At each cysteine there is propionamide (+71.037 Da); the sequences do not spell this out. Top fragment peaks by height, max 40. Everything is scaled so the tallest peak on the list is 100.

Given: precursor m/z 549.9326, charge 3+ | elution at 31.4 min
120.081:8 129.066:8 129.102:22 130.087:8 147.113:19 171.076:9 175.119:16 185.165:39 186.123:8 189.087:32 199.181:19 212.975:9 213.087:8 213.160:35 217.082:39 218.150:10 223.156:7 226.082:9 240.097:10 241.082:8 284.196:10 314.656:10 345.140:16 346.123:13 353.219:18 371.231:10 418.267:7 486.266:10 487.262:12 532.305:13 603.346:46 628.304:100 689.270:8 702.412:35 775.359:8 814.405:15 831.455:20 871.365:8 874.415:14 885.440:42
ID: SEETNQQEVANSLAK (prob. 99%)
Chemical formula: C66H110N20O29
Calculated mass: 1646.7748 Da
Intensity explained: 39%
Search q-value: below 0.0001
Protein match: DnaJ heat shock protein family (Hsp40) member C13 (DNAJC13, A0AAA9SZH0)
Residues: 1625-1639
Species: Bos taurus
Measured neutral mass: 1646.776 Da
Order not fixed by the main ion series: S1-E2, T4-Q6, S12-L13
Explained peaks: 129.102: y1-H2O; 130.087: y1-NH3; 147.113: y1; 189.087: a2; 217.082: b2; 218.150: y2; 345.140: int(ETN); 346.123: b3; 418.267: y4; 532.305: y5; 603.346: y6; 689.270: b6; 702.412: y7; 831.455: y8

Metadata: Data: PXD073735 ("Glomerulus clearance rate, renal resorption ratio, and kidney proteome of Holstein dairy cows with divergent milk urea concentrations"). The origin of the sample is Bos taurus. Conditions of this sample: strain: German Holstein; material: kidney cortex and medulla; medium: total mixed ration, 15% crude protein. Cleaved with trypsin. Tandem mass spectra were obtained on Q Exactive HF.